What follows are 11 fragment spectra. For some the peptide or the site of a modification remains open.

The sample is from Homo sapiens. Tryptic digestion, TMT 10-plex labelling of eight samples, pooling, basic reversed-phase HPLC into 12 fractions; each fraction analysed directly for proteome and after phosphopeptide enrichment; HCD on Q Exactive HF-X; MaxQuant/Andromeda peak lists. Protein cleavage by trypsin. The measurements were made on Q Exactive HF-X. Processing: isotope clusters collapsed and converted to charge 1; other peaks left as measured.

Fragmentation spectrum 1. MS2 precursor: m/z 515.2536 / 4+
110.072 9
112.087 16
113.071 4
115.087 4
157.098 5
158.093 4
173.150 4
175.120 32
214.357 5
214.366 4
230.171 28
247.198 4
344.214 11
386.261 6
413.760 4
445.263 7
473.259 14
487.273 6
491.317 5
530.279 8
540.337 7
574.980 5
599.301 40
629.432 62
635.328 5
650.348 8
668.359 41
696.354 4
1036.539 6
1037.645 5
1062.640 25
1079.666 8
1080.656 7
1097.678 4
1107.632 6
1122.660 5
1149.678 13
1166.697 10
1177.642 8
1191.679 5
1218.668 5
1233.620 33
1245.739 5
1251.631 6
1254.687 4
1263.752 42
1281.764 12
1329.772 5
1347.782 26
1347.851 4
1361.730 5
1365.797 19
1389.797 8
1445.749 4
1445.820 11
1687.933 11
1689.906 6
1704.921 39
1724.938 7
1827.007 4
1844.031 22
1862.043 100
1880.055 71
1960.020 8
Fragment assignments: 175.120 (y1+ +R); 629.432 (y3+ +PK(tmt)); 1177.642 (y7+); 1361.730 (y9+ +PS); 344.214 (b1+ +(tmt)-N); 473.259 (b2+ +E); 530.279 (b3+ +G); 158.093 (y1-NH3+); 413.760 (y5-H3PO4++); 1079.666 (y7-H3PO4+); 540.337 (y7-H3PO4++); 1166.697 (y8-H3PO4+); 1263.752 (y9-H3PO4+); 599.301 (b4-H3PO4+); 696.354 (b5-H3PO4+); 1036.539 (b8-H3PO4+); 445.263 (a2+); 112.087 (imm(R-NH3)); 230.171 (intact tag)
ID: (tmt)-NEGS(ph)PSPRQS(ph)PK(tmt)R
Estimated confidence: 98%
Residues the ladder does not order: P5-S6, P7-S10, P11-K12

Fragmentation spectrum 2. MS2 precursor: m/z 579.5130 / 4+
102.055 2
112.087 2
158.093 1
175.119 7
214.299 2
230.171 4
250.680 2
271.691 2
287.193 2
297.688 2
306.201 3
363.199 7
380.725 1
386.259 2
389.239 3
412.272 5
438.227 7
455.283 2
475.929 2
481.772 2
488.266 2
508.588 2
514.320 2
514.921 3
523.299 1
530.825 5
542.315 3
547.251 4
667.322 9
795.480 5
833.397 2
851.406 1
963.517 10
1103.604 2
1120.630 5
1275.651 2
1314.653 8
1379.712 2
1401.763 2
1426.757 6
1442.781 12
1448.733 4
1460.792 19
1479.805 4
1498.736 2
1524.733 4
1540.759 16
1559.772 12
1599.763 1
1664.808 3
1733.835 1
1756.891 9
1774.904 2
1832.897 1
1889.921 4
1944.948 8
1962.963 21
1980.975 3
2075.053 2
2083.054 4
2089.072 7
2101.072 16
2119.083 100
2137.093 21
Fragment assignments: 175.119 (y1+ +R); 363.199 (y3+ +ST); 1120.630 (y7+); 1379.712 (y10+ +SGD); 287.193 (b1+ +(tmt)-G); 386.259 (b2+ +V); 158.093 (y1-NH3+); 1103.604 (y7-NH3+); 1275.651 (y9-NH3+); 1448.733 (y11-H3PO4+); 1664.808 (y13-H3PO4+); 455.283 (b3-H3PO4+); 542.315 (b4-H3PO4+); 102.055 (imm(E)); 112.087 (imm(R-NH3)); 230.171 (intact tag)
ID: (tmt)-GVS(ph)SES(ph)SGDREK(tmt)DSTR
Estimated confidence: 75%
Runners-up: (tmt)-GVS(ph)SESS(ph)GDREK(tmt)DSTR (prob. 10%)

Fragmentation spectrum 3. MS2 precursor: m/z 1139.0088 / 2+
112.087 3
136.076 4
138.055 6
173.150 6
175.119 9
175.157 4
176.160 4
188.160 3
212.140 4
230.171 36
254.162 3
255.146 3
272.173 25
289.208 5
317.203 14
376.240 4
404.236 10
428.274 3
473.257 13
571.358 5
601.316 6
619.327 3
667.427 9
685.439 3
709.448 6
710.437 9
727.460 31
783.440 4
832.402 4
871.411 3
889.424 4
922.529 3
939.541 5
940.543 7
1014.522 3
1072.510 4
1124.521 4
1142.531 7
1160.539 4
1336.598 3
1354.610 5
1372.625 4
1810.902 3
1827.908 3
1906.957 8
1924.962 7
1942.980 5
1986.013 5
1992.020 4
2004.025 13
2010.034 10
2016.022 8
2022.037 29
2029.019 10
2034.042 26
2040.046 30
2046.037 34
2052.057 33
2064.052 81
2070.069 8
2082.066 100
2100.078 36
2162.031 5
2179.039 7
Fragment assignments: 175.119 (y1+ +R); 272.173 (y2+ +P); 428.274 (y3+ +R); 727.460 (y6+ +SVL); 939.541 (y8+ +PD); 317.203 (b1+ +(tmt)-S); 404.236 (b2+ +S); 619.327 (b4+ +SQ); 254.162 (y2-H2O+); 255.146 (y2-NH3+); 709.448 (y6-H2O+); 710.437 (y6-NH3+); 473.257 (b3-H2O+); 601.316 (b4-H2O+); 832.402 (b7-H3PO4+); 889.424 (b8-H3PO4+); 289.208 (a1+); 376.240 (a2+); 112.087 (imm(R-NH3)); 230.171 (intact tag)
ID: (tmt)-SSSQS(ph)GSGPSS(ph)PDSVLRPR
Estimated confidence: 55%
Runners-up: (tmt)-SSSQSGS(ph)GPSS(ph)PDSVLRPR (prob. 20%); (tmt)-SSSQSGSGPS(ph)S(ph)PDSVLRPR (prob. 10%); (tmt)-SSSQS(ph)GSGPS(ph)SPDSVLRPR (prob. 10%)

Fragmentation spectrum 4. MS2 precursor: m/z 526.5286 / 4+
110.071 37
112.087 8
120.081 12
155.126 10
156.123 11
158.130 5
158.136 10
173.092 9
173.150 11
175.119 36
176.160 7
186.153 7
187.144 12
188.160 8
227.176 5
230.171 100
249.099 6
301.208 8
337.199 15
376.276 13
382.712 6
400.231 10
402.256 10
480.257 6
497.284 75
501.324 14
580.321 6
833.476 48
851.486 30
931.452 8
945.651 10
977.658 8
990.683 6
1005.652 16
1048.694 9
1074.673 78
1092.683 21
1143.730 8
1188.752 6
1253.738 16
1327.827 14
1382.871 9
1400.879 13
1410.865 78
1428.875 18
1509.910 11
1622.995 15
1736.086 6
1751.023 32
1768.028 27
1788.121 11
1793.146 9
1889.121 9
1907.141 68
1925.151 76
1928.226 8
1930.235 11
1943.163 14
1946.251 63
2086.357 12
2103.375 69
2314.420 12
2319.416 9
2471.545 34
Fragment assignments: 175.119 (y1+ +R); 400.231 (y3+ +PQ); 497.284 (y4+ +P); 931.452 (y7+ +PRT(ph)); 301.208 (b1+ +(tmt)-A); 402.256 (b2+ +T); 501.324 (b3+ +V); 1005.652 (b5+ +FK(tmt)); 480.257 (y4-NH3+); 580.321 (y5-H3PO4+); 833.476 (y7-H3PO4+); 1074.673 (b6-H3PO4+); 1327.827 (b8-H3PO4+); 977.658 (a5+); 112.087 (imm(R-NH3)); 120.081 (imm(F)); 230.171 (intact tag)
ID: (tmt)-ATVFK(tmt)S(ph)PRT(ph)PPQR
Estimated confidence: 99%
Residues the ladder does not order: F4-K5, P7-T9, P11-Q12

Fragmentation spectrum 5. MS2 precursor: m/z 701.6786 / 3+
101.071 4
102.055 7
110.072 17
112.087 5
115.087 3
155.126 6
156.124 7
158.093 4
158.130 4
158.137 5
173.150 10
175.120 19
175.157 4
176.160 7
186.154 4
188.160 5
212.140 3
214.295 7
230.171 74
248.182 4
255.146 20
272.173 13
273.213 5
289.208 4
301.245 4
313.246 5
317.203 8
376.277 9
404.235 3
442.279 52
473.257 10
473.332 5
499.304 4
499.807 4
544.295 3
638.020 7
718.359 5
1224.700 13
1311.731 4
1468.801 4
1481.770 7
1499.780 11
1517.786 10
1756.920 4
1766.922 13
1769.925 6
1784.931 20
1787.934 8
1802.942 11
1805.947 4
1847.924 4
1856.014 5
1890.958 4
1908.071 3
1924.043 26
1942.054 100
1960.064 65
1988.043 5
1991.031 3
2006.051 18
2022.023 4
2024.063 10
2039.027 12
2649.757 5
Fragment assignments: 175.120 (y1+ +R); 272.173 (y2+ +P); 442.279 (y4+ +GL); 317.203 (b1+ +(tmt)-S); 404.235 (b2+ +S); 158.093 (y1-NH3+); 255.146 (y2-NH3+); 1468.801 (y12-CH4SO+); 473.257 (b3-H3PO4+); 544.295 (b4-H3PO4+); 718.359 (b6-H3PO4+); 289.208 (a1+); 102.055 (imm(E)); 112.087 (imm(R-NH3)); 230.171 (intact tag)
ID: (tmt)-SSS(ph)ASSPEM(ox)K(tmt)DGLPR
Estimated confidence: 45%
Runners-up: (tmt)-SSSASS(ph)PEM(ox)K(tmt)DGLPR (prob. 30%); (tmt)-SSSAS(ph)SPEM(ox)K(tmt)DGLPR (prob. 25%)

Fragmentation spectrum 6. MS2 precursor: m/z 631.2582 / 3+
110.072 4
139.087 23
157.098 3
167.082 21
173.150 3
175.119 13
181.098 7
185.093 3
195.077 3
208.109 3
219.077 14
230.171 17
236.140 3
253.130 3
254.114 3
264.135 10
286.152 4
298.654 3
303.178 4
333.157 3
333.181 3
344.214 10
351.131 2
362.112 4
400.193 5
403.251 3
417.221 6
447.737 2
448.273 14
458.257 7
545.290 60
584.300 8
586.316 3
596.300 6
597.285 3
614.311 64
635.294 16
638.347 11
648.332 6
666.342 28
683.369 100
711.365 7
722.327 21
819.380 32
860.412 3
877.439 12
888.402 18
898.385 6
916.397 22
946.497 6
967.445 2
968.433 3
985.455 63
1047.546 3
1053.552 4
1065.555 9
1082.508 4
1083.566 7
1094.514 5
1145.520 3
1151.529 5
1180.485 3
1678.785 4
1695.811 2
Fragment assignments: 175.119 (y1+ +R); 303.178 (y2+ +Q); 417.221 (y3+ +N); 635.294 (y5+ +SM); 722.327 (y6+ +S); 819.380 (y7+ +P); 1180.485 (y10+ +PPS(ph)); 344.214 (b1+ +(tmt)-N); 545.290 (b3+ +SN); 286.152 (y2-NH3+); 400.193 (y3-NH3+); 888.402 (y8-H3PO4+); 985.455 (y9-H3PO4+); 1082.508 (y10-H3PO4+); 614.311 (b4-H3PO4+); 711.365 (b5-H3PO4+); 403.251 (a2+); 157.098 (int. PS-CO); 167.082 (int. PS-H2O); 185.093 (int. PS); 362.112 (int. S(ph)PP); 230.171 (intact tag)
ID: (tmt)-NSNS(ph)PPS(ph)PSSMNQR
Estimated confidence: 99%
Residues the ladder does not order: S2-N3, P5-S7, S10-M11

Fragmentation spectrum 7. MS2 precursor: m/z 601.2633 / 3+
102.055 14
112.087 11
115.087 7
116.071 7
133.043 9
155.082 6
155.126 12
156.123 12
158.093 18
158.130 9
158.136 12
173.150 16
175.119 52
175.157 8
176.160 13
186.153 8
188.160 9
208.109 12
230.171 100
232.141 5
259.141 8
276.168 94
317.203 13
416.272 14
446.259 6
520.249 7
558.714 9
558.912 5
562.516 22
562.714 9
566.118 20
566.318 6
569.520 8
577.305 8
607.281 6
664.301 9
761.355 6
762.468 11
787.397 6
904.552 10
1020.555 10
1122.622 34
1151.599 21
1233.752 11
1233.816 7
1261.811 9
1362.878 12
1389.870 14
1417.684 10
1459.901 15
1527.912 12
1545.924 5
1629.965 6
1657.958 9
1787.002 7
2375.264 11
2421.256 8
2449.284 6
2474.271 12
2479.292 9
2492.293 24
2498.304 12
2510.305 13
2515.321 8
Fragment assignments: 175.119 (y1+ +R); 232.141 (y2+ +G); 520.249 (y6+); 607.281 (y7+ +S); 664.301 (y8+ +G); 761.355 (y9+ +P); 317.203 (b1+ +(tmt)-S); 416.272 (b2+ +V); 787.397 (b6+); 158.093 (y1-NH3+); 208.109 (y5-H2O++); 112.087 (imm(R-NH3)); 133.043 (imm(C(cam))); 230.171 (intact tag)
ID: (tmt)-SVC(cam)PGGSS(ph)PGSSSGGGR
Estimated confidence: 80%
Runners-up: (tmt)-SVC(cam)PGGS(ph)SPGSSSGGGR (prob. 20%)

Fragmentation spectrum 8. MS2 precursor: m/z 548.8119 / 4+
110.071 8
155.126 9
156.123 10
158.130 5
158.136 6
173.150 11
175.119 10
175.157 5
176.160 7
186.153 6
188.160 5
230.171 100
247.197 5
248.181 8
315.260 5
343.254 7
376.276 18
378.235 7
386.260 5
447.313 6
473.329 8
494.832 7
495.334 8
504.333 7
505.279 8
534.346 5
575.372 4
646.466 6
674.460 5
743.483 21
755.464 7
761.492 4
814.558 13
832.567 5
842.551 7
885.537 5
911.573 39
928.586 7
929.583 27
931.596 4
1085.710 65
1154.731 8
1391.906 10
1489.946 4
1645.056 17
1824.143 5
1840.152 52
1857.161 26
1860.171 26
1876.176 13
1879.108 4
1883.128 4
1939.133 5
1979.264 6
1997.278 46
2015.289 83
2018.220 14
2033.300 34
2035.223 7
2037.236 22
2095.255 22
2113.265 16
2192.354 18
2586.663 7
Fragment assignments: 376.276 (y1+ +K(tmt)); 447.313 (y2+ +A); 534.346 (y3+ +S); 494.832 (y5++ +PK(tmt)); 1085.710 (y6+ +P); 674.460 (b2+ +(tmt)-SK(tmt)); 1154.731 (y7-H3PO4+); 743.483 (b3-H3PO4+); 842.551 (b4-H3PO4+); 505.279 (b5-H3PO4++); 646.466 (a2+); 230.171 (intact tag); 495.334 (y5++ iso1)
ID: (tmt)-SK(tmt)S(ph)VS(ph)PPK(tmt)SAK(tmt)
Estimated confidence: 90%
Runners-up: (tmt)-S(ph)K(tmt)SVS(ph)PPK(tmt)SAK(tmt) (prob. 10%)
Residues the ladder does not order: S1-K2, S3-S5, P7-K8

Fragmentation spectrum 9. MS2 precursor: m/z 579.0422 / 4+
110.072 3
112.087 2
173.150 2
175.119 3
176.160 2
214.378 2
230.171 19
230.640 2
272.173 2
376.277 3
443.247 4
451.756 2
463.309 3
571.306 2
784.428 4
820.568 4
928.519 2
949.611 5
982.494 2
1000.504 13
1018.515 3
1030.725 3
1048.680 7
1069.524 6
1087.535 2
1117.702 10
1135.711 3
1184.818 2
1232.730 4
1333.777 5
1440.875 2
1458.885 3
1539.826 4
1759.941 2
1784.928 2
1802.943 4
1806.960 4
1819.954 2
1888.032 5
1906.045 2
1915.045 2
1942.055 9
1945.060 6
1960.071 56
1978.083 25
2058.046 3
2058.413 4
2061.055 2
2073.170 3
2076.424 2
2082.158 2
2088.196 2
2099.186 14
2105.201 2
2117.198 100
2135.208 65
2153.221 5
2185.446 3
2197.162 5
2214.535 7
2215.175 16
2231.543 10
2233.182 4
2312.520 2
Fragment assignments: 376.277 (y1+ +K(tmt)); 463.309 (y2+ +S); 820.568 (y3+ +K(tmt)); 949.611 (y4+ +E); 1048.680 (y5+ +V); 1117.702 (y6-H3PO4+); 1232.730 (y7-H3PO4+); 1333.777 (y8-H3PO4+); 443.247 (b3-H3PO4+); 571.306 (b4-H3PO4+); 784.428 (b6-H3PO4+); 1000.504 (b8-H3PO4+); 112.087 (imm(R-NH3)); 230.171 (intact tag)
ID: (tmt)-S(ph)GSQGRTDS(ph)VEK(tmt)SK(tmt)
Estimated confidence: 60%
Runners-up: (tmt)-SGS(ph)QGRTDS(ph)VEK(tmt)SK(tmt) (prob. 30%)

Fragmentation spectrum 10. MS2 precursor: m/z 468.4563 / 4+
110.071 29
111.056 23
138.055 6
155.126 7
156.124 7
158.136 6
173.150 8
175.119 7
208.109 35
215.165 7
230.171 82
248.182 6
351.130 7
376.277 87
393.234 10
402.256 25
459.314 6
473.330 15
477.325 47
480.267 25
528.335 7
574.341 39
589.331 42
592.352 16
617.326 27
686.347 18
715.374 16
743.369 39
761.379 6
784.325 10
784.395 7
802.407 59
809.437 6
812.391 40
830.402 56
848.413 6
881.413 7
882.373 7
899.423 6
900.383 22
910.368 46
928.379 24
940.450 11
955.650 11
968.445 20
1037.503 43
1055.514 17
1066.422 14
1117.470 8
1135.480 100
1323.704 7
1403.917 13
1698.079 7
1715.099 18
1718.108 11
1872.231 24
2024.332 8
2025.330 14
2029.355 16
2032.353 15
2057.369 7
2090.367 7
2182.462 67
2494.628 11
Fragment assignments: 376.277 (y1+ +K(tmt)); 477.325 (y2+ +T); 592.352 (y3+ +D); 393.234 (b1+ +(tmt)-Y); 480.267 (b2+ +S); 617.326 (b3+ +H); 761.379 (b5+ +SG); 848.413 (b6+ +S); 459.314 (y2-H2O+); 574.341 (y3-H2O+); 686.347 (b4-H2O+); 743.369 (b5-H2O+); 830.402 (b6-H2O+); 589.331 (a3+); 110.071 (imm(H)); 230.171 (intact tag)
ID: (tmt)-YSHSGSS(ph)S(ph)PDTK(tmt)
Estimated confidence: 65%
Runners-up: (tmt)-YSHS(ph)GSSS(ph)PDTK(tmt) (prob. 20%); (tmt)-YSHSGS(ph)SS(ph)PDTK(tmt) (prob. 5%)

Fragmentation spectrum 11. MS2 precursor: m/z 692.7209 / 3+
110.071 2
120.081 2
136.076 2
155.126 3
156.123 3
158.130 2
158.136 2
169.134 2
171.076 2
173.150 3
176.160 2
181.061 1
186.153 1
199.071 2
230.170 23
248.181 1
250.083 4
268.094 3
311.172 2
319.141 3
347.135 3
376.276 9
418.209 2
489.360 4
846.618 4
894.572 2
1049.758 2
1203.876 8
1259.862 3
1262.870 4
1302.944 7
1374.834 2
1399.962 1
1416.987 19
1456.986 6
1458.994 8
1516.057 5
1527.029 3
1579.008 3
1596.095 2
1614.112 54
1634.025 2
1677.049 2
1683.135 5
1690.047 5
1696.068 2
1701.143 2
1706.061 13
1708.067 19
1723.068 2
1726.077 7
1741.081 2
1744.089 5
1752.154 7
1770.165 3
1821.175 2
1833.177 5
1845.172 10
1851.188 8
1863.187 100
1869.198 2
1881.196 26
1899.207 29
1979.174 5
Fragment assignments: 376.276 (y1+ +K(tmt)); 489.360 (y2+ +L); 846.618 (y3+ +K(tmt)); 1203.876 (y4+ +K(tmt)); 1302.944 (y5+ +V); 1416.987 (y6+ +N); 1516.057 (y7+ +V); 1399.962 (y6-NH3+); 1596.095 (y8-NH3+); 199.071 (b2-H3PO4+); 230.170 (intact tag)
ID: (ac)-SS(ph)S(ph)PVNVK(tmt)K(tmt)LK(tmt)
Estimated confidence: 50%
Runners-up: (ac)-S(ph)SS(ph)PVNVK(tmt)K(tmt)LK(tmt) (prob. 40%)